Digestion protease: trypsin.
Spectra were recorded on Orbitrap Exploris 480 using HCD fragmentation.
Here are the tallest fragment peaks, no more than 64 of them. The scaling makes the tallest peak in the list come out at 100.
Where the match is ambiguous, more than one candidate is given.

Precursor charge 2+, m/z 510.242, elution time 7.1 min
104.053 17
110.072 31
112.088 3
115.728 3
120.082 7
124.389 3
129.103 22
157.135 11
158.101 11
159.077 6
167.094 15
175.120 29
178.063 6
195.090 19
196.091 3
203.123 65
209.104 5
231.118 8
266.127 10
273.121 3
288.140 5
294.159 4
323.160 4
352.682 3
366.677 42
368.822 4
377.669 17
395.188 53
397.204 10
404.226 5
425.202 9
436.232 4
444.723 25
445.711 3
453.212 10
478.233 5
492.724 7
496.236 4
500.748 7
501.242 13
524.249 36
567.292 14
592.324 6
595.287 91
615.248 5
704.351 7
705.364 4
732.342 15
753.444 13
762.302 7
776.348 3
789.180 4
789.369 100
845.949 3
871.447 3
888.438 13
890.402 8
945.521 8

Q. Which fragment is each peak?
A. 789.369 is y7, 595.287 is y5, 203.123 is a2, 395.188 is y7 2+, 366.677 is y6 2+, 524.249 is y4, 110.072 is immonium H, 175.120 is y1, 444.723 is y8 2+, 195.090 is GH internal, 104.053 is immonium M, 167.094 is GH-CO internal, 732.342 is y6, 501.242 is parent-H2O 2+, 888.438 is y8, 397.204 is a4, 266.127 is GHA internal, 453.212 is y3, 425.202 is b4, 231.118 is b2, 209.104 is HA internal, 288.140 is b3, 496.236 is b5, 294.159 is VGH internal, 196.091 is GH internal iso1, 273.121 is y2-NH3, 112.088 is immonium R-NH3

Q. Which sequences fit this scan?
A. MVGHAAYDR [0.99]

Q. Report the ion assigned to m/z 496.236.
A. The signal at m/z 496.236 is annotated b5: the first 5 residues (MVGHA), charge 1+.

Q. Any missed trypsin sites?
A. Zero.

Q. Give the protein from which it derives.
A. Sugar phosphate isomerase/epimerase (C3Y92_19910, A0A4P6HT77, Solidesulfovibrio carbinolicus), residues 102 to 110.